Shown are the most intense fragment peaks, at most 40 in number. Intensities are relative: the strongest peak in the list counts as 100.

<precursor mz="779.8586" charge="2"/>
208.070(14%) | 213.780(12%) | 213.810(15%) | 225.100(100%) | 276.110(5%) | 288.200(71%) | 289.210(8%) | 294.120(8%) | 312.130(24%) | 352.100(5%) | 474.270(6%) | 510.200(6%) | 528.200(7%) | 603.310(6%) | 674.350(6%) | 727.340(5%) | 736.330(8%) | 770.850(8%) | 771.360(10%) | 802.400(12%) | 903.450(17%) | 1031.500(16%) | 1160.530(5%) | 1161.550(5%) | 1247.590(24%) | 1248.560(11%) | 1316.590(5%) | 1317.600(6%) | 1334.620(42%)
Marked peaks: {"y2+": 288.200, "y4+": 474.270, "y5+": 603.310, "y6+": 674.350, "y7+": 802.400, "y8+": 903.450, "y9+": 1031.500, "y11+": 1247.590, "y12+": 1334.620, "y13++": 736.330, "b2+": 225.100, "b3+": 312.130, "b5+": 528.200, "y12-H2O+": 1316.590, "y12-NH3+": 1317.600, "y13-H2O++": 727.340, "b3-H2O+": 294.120, "b5-H2O+": 510.200, "prec-H2O++": 770.850, "prec-NH3++": 771.360}
Best hit: SHSSEQTQAEADLR
Confidence: 0.99
PTMs: none; Elemental formula: C61H99N21O27; Mass error: +0.5 ppm; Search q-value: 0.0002; Protein: Cingulin-like 1 (Cgnl1, A0ABK0LKA5); Protein's organism: Rattus norvegicus; Precursor neutral mass: 1557.703 Da; Order not fixed by the main ion series: S4-E5, A11-D12, L13-R14

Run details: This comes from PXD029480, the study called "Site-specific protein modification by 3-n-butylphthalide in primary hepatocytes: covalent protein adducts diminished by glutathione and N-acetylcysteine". In terms of species, the sample is from Rattus norvegicus. Protease: trypsin. Acquisition was done on Q Exactive HF-X.